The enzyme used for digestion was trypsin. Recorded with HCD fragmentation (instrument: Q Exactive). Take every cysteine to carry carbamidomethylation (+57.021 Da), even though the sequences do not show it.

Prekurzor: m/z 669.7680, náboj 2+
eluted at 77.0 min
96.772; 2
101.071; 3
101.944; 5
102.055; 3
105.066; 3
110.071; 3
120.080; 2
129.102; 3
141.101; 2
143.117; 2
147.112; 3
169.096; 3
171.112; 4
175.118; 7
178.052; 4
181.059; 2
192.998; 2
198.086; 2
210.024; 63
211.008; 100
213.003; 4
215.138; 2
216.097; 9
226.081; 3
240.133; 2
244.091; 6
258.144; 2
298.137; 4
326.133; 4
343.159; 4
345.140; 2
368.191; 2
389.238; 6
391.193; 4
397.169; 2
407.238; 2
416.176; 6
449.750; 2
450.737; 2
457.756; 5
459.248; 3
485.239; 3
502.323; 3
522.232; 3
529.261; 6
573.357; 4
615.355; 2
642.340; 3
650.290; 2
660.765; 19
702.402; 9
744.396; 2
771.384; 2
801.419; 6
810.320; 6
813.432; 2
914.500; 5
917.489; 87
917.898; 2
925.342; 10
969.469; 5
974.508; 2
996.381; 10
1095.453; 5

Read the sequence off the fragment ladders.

Taking the precursor at m/z 669.7680 with its charge of 2+, we get a neutral mass of 1337.521 Da.

y series from the C-terminal end, starting value H2O + H+ (19.018):
y1 175.118: +156.100 = R
y3 391.193: +216.075 = possibly D + T, or E + S (order not shown)
y4 522.232: +131.039 = M
y5 650.290: +128.058 = Q
y6 810.320: +160.030 = C(+57.02)
y7 925.342: +115.022 = D
y8 996.381: +71.039 = A
y9 1095.453: +99.072 = V
From the last y ion to the intact peptide (MH+): 243.08 = possibly D + Q, or E + N (order not shown)

b series read N-terminus first; origin at a proton (1.007):
b2 244.091: +243.084 = possibly D + Q, or E + N, or G + W (order not shown)
b3 343.159: +99.068 = V

Result: <243.084>VADCQM<216.075>R, incomplete where a mass is shown.

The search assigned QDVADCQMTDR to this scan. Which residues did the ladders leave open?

QD weighs 243.086, for the gap of 243.084.
TD weighs 216.075, for the gap of 216.075.
Total: 1337.534 Da calculated, 1337.521 Da from the precursor.

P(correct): 0.90
What each peak is: y1 (175.118), y3 (391.193), y4 (522.232), y5 (650.290), y6 (810.320), y7 (925.342), y8 (996.381), y9 (1095.453), b2 (244.091), b3 (343.159), b2-H2O (226.081), b3-NH3 (326.133), b4-NH3 (397.169), a1 (101.071), a2 (216.097), precursor-H2O²⁺ (660.765)